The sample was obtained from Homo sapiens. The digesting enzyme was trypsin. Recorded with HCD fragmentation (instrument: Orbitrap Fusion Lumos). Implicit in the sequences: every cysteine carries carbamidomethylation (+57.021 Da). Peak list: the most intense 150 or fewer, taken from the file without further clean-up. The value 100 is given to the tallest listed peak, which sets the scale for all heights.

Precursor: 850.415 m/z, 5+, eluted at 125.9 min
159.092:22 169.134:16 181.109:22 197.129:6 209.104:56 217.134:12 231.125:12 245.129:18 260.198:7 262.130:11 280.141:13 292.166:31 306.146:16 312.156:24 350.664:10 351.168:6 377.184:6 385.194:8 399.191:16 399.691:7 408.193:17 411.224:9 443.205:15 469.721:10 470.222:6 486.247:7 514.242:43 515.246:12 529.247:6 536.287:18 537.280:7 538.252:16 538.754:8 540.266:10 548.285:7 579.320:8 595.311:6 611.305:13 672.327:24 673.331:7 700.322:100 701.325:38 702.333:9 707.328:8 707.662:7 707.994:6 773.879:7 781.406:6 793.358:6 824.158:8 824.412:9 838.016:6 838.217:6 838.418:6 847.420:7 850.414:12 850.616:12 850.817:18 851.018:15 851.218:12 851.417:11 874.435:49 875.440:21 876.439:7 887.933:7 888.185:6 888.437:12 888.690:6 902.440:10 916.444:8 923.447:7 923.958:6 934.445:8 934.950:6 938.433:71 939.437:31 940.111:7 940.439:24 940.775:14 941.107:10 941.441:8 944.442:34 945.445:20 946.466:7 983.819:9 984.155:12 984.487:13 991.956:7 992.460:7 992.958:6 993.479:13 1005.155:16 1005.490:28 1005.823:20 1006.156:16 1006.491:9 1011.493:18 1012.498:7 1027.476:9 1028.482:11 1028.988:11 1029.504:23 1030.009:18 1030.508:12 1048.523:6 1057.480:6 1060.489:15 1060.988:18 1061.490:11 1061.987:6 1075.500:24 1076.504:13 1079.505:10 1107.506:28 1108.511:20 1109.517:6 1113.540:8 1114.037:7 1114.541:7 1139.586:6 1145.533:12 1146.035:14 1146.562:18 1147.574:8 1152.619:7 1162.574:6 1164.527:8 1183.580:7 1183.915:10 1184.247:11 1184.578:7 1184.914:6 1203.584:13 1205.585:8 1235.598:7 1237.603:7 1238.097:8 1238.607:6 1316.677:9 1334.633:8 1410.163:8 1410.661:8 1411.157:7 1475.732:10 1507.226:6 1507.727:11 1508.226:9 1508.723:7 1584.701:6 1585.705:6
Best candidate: HAAYAWPFYKPVDVEALGLHDYCDIIKHPM(ox)DMSTIK
Probability correct: 55%
Lower-ranked matches: HAAYAWPFYKPVDVEALGLHDYCDIIKHPMDM(ox)STIK (confidence 45%)
Protein: Bromodomain-containing protein 4 (BRD4, O60885); Protein positions: 369-404; Protein's organism: Homo sapiens; Precursor neutral mass: 4247.039 Da
Fragment ions (first sequence):
159.092 → W immonium
169.134 → int(PV-CO)
181.109 → a2+
197.129 → int(PV)
209.104 → b2+
217.134 → int(PF-CO)
245.129 → int(PF)
260.198 → y2+
262.130 → b3-H2O+
280.141 → b3+
292.166 → int(YK)
306.146 → int(AAY)
312.156 → int(PVD)
350.664 → b6++
351.168 → b6++ isotope
377.184 → int(AAYA)
399.191 → b7++
399.691 → b7++ isotope
408.193 → int(PFY)
411.224 → int(PVDV)
443.205 → b4+
469.721 → y8++
470.222 → y8++ isotope
486.247 → a5+
514.242 → b5+
515.246 → b5+ isotope
529.247 → y9-H2O++
536.287 → int(PFYK)
538.252 → y9++
538.754 → y9++ isotope
540.266 → int(PVDVE)
579.320 → y5+
611.305 → int(PVDVEA)
672.327 → a6+
673.331 → a6+ isotope
700.322 → b6+
701.325 → b6+ isotope
702.333 → b6+ 2nd isotope
707.328 → y17+++
707.662 → y17+++ isotope
707.994 → y17+++ 2nd isotope
773.879 → b13++
850.414 → parent^5
850.616 → parent^5 isotope
850.817 → parent^5 2nd isotope
851.018 → parent^5 3rd isotope
874.435 → y8-CH4SO+
875.440 → y8-CH4SO+ isotope
876.439 → y8-CH4SO+ 2nd isotope
887.933 → b15++
888.437 → b15++ isotope
902.440 → y15-CH4SO++
916.444 → a8+
923.447 → b16++
934.445 → y15++
934.950 → y15++ isotope
938.433 → y8+
939.437 → y8+ isotope
940.439 → y8+ 2nd isotope
941.441 → y8+ 3rd isotope
944.442 → b8+
945.445 → b8+ isotope
991.956 → y16++
992.460 → y16++ isotope
992.958 → y16++ 2nd isotope
1005.155 → y26+++
1005.490 → y26+++ isotope
1005.823 → y26+++ 2nd isotope
1006.156 → y26+++ 3rd isotope
1011.493 → y9-CH4SO+
1012.498 → y9-CH4SO+ isotope
1028.482 → y17-CH4SO++
1028.988 → y17-CH4SO++ isotope
1057.480 → y9-H2O+
1060.489 → y17++
1060.988 → y17++ isotope
1061.490 → y17++ 2nd isotope
1061.987 → y17++ 3rd isotope
1075.500 → y9+
1076.504 → y9+ isotope
1107.506 → b9+
1108.511 → b9+ isotope
1109.517 → b9+ 2nd isotope
1113.540 → y19-CH4SO++
1114.037 → y19-CH4SO++ isotope
1114.541 → y19-CH4SO++ 2nd isotope
1139.586 → y10-CH4SO+
1145.533 → y19++
1146.035 → y19++ isotope
1183.580 → y30+++
1183.915 → y30+++ isotope
1184.247 → y30+++ 2nd isotope
1184.578 → y30+++ 3rd isotope
1203.584 → y10+
1235.598 → b10+
1237.603 → y21++
1238.097 → y21++ isotope
1238.607 → y21++ 2nd isotope
1316.677 → y11+
1410.163 → b24++
1410.661 → b24++ isotope
1411.157 → b24++ 2nd isotope
1507.226 → y26++
1507.727 → y26++ isotope
1508.226 → y26++ 2nd isotope
1508.723 → y26++ 3rd isotope